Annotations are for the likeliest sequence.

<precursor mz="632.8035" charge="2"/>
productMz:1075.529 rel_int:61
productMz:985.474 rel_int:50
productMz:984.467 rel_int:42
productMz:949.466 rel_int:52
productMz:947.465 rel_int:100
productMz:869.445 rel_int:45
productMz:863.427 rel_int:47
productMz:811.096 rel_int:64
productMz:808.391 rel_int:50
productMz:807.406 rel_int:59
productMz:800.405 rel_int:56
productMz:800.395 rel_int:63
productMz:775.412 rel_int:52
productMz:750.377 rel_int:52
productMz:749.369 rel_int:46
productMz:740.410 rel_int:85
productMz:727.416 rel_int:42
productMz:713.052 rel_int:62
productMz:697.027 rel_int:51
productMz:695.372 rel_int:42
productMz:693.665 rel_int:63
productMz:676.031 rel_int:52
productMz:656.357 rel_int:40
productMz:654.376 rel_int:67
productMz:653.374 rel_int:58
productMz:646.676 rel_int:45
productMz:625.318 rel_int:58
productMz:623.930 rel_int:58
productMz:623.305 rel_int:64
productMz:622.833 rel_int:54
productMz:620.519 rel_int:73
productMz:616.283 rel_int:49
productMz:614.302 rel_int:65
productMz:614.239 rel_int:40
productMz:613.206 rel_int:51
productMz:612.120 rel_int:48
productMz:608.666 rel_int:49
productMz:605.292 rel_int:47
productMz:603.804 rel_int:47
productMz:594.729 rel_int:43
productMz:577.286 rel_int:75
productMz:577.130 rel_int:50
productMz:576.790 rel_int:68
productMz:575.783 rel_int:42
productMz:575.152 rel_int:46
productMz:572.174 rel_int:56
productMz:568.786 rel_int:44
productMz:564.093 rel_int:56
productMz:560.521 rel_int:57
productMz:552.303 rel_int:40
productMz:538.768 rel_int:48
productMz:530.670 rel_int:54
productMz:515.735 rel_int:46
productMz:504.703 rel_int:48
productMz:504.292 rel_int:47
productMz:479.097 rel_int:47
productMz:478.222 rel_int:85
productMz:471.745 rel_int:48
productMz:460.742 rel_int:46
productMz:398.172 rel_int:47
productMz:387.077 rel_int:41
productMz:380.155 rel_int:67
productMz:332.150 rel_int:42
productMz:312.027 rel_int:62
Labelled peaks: y12++ = 568.786, y7+ = 749.369, b10+ = 800.405, b11+ = 947.465, b12+ = 1075.529
Top hit: GAASSAARGAFQGN
P(correct): 0.90
Mods: none; Elemental formula: C51H81N19O19; Theoretical neutral mass: 1263.5956 Da; Error: -2.5 ppm; Protein match: Secretory carrier-associated membrane protein 2 (Scamp2, Q9ERN0); Residues: 316-329; Precursor neutral mass: 1263.592 Da

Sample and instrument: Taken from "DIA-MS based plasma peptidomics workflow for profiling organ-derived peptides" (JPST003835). Derived from Mus musculus. Experimental condition: material: liver; extract: endogenous peptide extract. The peptides were measured without protease digestion. The peptides were measured on timsTOF HT.